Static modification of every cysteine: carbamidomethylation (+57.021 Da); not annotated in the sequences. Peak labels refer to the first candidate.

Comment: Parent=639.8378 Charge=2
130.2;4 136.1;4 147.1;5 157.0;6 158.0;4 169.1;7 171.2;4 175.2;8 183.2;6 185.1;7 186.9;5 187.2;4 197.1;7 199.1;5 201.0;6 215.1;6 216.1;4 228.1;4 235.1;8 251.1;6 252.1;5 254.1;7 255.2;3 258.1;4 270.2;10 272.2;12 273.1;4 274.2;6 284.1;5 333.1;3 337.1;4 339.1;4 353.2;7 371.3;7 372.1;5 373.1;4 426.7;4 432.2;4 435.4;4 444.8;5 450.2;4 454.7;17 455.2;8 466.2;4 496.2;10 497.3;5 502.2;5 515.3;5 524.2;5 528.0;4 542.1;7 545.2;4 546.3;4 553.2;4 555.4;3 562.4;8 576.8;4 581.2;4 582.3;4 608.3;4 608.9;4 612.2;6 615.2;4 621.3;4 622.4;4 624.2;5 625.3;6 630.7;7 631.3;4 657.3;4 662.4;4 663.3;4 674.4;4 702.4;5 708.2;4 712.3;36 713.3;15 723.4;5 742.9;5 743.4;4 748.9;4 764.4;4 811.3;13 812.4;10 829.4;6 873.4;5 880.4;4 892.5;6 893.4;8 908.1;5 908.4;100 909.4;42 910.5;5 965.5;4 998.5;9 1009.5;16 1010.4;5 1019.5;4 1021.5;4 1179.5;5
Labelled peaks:
175.2: y1
333.1: y3
496.2: y4
625.3: y5
712.3: y6
811.3: y7
908.4: y8
454.7: y8^2
1009.5: y9
1179.5: y11
270.2: b3
371.3: b4
258.1: y2-H2O
353.2: b4-H2O
450.2: b5-H2O
136.1: Imm-Y
713.3: y6+i
909.4: y8+i
1010.4: y9+i
Matches:
#1 VGLTPVSEYGTR (confident)
Formula: C56H91N15O19; Precursor error: -0.4 ppm; Bonds covered: 9 of 11; Precursor neutral mass: 1277.661 Da; Order not fixed by the main ion series: G2-L3, G10-T11

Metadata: Species: Trichodesmium erythraeum IMS101. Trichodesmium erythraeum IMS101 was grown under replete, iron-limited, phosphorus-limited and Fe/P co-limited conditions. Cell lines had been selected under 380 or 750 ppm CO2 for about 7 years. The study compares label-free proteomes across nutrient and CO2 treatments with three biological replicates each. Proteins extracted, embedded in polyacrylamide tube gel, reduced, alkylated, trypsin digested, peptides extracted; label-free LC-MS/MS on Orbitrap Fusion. Sample conditions: strain: IMS101. Cleavage enzyme: trypsin. Instrument | Orbitrap Fusion. Fragment masses are of low resolution, good to about 0.5 m/z.